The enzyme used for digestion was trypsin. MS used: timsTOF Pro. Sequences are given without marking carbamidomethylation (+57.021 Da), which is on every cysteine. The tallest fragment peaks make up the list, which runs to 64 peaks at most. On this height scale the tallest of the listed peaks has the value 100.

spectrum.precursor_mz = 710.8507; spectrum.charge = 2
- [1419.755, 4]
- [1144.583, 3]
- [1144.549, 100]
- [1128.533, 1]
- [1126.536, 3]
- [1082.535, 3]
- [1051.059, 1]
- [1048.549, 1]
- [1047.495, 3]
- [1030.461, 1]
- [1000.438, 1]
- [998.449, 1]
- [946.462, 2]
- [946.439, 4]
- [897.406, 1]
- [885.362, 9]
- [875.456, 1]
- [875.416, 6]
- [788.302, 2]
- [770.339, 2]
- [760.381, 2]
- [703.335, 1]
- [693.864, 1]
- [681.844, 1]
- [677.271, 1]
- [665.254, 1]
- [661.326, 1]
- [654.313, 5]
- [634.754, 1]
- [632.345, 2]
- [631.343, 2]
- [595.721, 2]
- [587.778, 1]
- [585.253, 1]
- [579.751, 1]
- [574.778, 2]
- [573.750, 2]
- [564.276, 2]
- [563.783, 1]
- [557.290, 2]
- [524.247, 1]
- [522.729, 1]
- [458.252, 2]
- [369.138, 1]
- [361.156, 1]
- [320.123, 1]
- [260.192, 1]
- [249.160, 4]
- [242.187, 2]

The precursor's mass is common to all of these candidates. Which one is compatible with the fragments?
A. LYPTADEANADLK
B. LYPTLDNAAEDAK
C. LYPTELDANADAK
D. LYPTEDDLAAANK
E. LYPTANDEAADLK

The answer is A.

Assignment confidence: 0.99
Assignments: 1144.549 (y11), 875.416 (y8), 654.313 (y12(2+)), 249.160 (a2), 946.439 (y9), 1126.536 (y11-H2O), 1047.495 (y10), 242.187 (y2-H2O), 760.381 (y7), 631.343 (y6), 1030.461 (y10-NH3), 563.783 (y11-H2O(2+)), 661.326 (b6), 524.247 (y10(2+)), 585.253 (internal PTADEA)